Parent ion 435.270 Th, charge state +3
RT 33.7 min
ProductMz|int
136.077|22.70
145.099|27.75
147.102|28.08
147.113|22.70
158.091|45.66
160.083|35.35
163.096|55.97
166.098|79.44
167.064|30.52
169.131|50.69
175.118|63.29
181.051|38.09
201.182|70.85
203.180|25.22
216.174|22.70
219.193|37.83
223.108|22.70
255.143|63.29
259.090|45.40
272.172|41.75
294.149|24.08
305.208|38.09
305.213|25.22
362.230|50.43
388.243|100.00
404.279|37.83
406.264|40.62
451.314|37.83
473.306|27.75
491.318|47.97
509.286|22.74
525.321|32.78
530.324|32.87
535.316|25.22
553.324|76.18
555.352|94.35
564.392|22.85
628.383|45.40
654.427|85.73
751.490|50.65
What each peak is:
158.09 → y1-NH3+
175.12 → y1+
255.14 → y2-NH3+
272.17 → y2+
305.21 → cleaved tag
406.26 → b1+
535.32 → b2-H2O+
553.32 → b2+
555.35 → y5+
654.43 → y6+
751.49 → y7+
Leading candidate: (itraq8)-TFPVGLLPR (0.99)
Modifications: an iTRAQ 8-plex tag on the N-terminus
Formula: C55[13C]7H102N15[15N]O14
Theoretical neutral mass: 1302.7967 Da
Intensity explained: 35%
Backbone bonds with an ion: 6 of 8
From protein: DNA repair protein Rad25 (TEU_07300, A0A097QUJ4)
Residues: 52-60
Observed mass: 1302.788 Da

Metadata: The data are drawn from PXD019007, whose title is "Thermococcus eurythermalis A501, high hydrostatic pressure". In terms of species, the sample is from Thermococcus eurythermalis. Quantitative proteomics of the hyperthermophilic, piezophilic archaeon Thermococcus eurythermalis A501 under extreme stresses, here high hydrostatic pressure. Cells grown at 40 MPa (at 85°C and 95°C) were compared with the optimal condition (85°C, pH 7, 2.3% NaCl, 10 MPa), using quadruplicate cultures and 8-plex iTRAQ labelling. The sample: strain: A501; material: cells; medium: Thermococcales rich medium; genome: CP008887-CP008888. The proteins were cleaved with trypsin. Instrument for these spectra: TripleTOF 5600.